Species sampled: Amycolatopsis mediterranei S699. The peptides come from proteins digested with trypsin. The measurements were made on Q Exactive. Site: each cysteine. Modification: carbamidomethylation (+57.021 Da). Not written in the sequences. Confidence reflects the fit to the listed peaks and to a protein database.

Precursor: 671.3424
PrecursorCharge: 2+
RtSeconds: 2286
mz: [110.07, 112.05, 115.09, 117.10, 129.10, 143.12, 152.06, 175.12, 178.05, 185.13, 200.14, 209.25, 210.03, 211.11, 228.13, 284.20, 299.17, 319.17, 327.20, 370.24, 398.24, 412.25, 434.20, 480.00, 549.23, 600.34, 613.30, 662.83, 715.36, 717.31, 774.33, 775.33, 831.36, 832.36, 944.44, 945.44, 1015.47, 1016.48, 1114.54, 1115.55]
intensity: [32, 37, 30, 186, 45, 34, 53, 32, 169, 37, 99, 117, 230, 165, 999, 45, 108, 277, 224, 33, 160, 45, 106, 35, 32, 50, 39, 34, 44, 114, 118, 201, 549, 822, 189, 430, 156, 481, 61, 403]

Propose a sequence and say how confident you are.
VQVALGGPADDGSR
Reliability: 99%

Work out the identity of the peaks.
y1: 175.12
internal AL: 185.13
a2: 200.14
b2-NH3: 211.11
b2: 228.13
internal VAL: 284.20
internal QVA: 299.17
y3: 319.17
b3: 327.20
a4: 370.24
b4: 398.24
internal QVAL: 412.25
y4: 434.20
y5: 549.23
prec-NH3²⁺: 662.83
y7: 717.31
y8: 774.33
y9: 831.36
y10: 944.44
y11: 1015.47
y12: 1114.54

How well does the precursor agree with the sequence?
Using the theoretical m/z of 671.3415, one obtains an error of +1.3 ppm.

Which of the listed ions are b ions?
b2, b3 and b4.

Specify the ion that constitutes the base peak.
Identity of m/z 228.13: b2 - the first 2 residues (VQ), charge 1+.